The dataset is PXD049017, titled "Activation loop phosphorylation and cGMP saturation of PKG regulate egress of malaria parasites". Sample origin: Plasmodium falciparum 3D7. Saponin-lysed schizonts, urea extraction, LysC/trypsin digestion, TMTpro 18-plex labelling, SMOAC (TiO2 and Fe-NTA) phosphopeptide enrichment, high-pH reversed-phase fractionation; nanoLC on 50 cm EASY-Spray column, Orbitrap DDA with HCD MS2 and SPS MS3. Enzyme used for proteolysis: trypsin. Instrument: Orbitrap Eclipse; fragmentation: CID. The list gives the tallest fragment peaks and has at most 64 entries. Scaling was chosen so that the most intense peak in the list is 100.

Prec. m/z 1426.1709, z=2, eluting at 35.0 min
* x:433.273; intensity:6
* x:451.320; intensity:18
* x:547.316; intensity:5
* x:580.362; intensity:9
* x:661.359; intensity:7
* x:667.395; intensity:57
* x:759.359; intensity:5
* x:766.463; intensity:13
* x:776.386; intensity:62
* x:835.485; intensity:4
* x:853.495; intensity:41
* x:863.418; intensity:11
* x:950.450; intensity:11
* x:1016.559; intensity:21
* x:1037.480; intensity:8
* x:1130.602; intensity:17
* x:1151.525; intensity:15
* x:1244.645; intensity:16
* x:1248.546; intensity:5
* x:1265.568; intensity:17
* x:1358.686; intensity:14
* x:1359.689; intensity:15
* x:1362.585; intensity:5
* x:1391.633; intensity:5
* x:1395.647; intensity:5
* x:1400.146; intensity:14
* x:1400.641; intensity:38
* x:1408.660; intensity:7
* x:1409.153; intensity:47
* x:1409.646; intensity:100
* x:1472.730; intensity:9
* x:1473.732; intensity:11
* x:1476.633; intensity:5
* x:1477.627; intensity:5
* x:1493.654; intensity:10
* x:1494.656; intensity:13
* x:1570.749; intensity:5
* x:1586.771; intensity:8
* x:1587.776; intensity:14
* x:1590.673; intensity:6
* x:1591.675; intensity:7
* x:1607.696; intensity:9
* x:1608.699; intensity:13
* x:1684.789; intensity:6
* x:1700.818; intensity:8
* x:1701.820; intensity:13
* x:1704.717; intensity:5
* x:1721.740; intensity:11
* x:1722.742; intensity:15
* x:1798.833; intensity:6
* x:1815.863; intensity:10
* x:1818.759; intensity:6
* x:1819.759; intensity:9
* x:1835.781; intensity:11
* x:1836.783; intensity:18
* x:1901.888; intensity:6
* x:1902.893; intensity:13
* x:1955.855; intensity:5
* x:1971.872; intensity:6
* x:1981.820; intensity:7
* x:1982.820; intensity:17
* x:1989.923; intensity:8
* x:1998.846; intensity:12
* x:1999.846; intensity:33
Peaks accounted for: {"451.32": "y1", "580.36": "y2", "667.40": "y3", "766.46": "y4", "853.50": "y5", "1016.56": "y6", "1130.60": "y7", "1244.65": "y8", "1358.69": "y9", "1472.73": "y10", "1586.77": "y11", "1700.82": "y12", "1901.89": "y14", "433.27": "b1", "547.32": "b2", "661.36": "b3", "776.39": "b4", "863.42": "b5", "950.45": "b6", "1037.48": "b7", "1151.53": "b8", "1265.57": "b9", "1493.65": "b11", "1607.70": "b12", "1721.74": "b13", "1835.78": "b14", "1998.85": "b15", "835.49": "y5-H2O", "759.36": "b4-NH3", "1248.55": "b9-NH3", "1362.59": "b10-NH3", "1476.63": "b11-NH3", "1590.67": "b12-NH3", "1704.72": "b13-NH3", "1818.76": "b14-NH3", "1981.82": "b15-NH3", "1359.69": "y9 iso1", "1473.73": "y10 iso1", "1477.63": "b11-NH3 iso1", "1494.66": "b11 iso1", "1587.78": "y11 iso1", "1591.68": "b12-NH3 iso1", "1608.70": "b12 iso1", "1701.82": "y12 iso1", "1722.74": "b13 iso1", "1819.76": "b14-NH3 iso1", "1836.78": "b14 iso1", "1902.89": "y14 iso1", "1982.82": "b15-NH3 iso1"}
Potential peptides:
1. (tmtpro)-QNNDSSSNNNNNNNYSVSEK(tmtpro) | 99%
Modifications: a TMTpro tag on the N-terminus and a TMTpro tag on K20 | Chemical formula: C101[13C]14H181N33[15N]4O47 | Precursor mass error: +0.4 ppm | Intensity explained: 69% | Source protein: RNA helicase (PF3D7_1459000, Q8IKP1) | Location: 210-229 | Protein's organism: Plasmodium falciparum | Precursor neutral mass: 2850.327 Da | Stretches of unproven order: none